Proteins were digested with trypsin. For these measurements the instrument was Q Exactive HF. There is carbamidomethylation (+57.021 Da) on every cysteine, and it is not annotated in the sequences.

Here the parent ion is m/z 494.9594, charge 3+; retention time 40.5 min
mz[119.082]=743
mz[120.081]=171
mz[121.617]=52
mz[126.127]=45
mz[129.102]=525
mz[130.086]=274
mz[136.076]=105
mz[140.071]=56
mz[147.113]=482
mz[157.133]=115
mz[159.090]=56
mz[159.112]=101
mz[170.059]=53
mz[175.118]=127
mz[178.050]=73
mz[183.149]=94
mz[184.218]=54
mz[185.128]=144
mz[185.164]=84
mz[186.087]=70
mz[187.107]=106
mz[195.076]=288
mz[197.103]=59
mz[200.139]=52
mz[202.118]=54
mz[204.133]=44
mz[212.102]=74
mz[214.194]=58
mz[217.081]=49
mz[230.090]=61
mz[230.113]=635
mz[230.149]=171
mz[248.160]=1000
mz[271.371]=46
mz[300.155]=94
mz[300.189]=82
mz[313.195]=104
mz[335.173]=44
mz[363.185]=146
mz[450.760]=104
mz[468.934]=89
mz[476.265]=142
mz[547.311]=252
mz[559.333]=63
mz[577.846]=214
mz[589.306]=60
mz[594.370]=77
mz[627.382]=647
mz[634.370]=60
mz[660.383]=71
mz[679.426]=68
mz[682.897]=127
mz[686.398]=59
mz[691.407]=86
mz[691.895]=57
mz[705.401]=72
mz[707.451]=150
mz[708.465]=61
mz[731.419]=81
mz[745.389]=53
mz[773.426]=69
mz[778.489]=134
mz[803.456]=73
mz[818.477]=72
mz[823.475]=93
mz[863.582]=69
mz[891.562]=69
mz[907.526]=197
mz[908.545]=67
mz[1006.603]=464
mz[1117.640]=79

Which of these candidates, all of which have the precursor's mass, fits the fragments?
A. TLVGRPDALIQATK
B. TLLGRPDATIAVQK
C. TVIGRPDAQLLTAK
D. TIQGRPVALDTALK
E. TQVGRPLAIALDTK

E fits best. Compare the matched b and y ions: 3 for A, 2 for B, 2 for C, 6 for D and 12 for E.

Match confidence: 0.99
Matched peaks:
mz,ion
129.102,y1-H2O
130.086,y1-NH3
147.113,y1
157.133,int. LA-CO
185.128,int. LA
202.118,a2
212.102,b2-H2O
217.081,int. DT
230.113,b2
230.149,y2-H2O
248.160,y2
300.155,int. ALD
313.195,int. VGR
363.185,y3
476.265,y4
547.311,y5
577.846,y11^2+
627.382,y12^2+
660.383,y6
682.897,y13-NH3^2+
691.407,y13^2+
731.419,y7
823.475,b8